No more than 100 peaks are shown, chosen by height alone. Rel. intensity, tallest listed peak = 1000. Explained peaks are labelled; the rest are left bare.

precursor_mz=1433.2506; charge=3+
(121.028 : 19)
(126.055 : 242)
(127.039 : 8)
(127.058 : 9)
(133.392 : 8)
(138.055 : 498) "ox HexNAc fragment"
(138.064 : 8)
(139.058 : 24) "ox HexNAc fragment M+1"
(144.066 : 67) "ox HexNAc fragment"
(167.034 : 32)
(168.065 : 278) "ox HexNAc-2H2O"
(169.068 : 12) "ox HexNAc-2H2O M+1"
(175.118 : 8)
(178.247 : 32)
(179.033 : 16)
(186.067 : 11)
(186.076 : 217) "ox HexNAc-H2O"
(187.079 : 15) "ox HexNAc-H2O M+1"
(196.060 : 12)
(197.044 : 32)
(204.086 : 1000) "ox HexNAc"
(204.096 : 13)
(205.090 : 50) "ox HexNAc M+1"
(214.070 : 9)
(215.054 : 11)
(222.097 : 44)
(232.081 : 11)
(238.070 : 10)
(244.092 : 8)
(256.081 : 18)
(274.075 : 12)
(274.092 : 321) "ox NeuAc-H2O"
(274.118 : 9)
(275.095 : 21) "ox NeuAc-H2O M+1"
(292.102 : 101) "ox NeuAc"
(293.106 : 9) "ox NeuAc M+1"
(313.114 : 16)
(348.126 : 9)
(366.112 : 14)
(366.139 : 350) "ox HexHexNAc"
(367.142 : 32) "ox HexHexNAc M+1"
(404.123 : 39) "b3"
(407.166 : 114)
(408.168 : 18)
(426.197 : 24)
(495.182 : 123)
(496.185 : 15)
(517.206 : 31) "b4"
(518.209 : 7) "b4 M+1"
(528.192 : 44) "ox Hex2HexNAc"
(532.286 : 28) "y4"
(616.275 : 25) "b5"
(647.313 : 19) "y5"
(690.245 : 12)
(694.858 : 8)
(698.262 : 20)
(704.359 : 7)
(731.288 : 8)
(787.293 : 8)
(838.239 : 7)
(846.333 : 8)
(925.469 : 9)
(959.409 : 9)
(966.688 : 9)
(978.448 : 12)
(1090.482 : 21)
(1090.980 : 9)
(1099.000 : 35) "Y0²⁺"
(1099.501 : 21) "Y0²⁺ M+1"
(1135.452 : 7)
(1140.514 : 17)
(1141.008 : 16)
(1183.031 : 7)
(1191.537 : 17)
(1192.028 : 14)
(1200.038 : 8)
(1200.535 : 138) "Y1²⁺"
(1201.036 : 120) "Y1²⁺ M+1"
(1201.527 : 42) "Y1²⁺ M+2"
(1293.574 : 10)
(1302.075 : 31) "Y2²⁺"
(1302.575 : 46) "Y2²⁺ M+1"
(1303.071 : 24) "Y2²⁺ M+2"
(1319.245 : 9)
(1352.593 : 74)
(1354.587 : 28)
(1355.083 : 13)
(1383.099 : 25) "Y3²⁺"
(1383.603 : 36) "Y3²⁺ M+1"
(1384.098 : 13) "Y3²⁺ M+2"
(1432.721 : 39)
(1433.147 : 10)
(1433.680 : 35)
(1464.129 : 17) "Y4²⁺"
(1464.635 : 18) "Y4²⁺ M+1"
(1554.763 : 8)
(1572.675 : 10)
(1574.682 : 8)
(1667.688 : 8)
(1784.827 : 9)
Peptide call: DQC[+57.0215]IVDDITYNVNDTFHK carrying about 2101 Da of N-glycan of unsettled composition [90%]

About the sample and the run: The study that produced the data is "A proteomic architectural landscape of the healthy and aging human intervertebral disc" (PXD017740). Sampled organism(s): Homo sapiens. Sample details: material: intervertebral disc; extract: 4M guanidine hydrochloride extract, tryptic peptides; fraction: high pH reversed-phase fraction 2. Cleavage enzyme: trypsin. Instrument used: Orbitrap Fusion Lumos. Fragmentation used: HCD.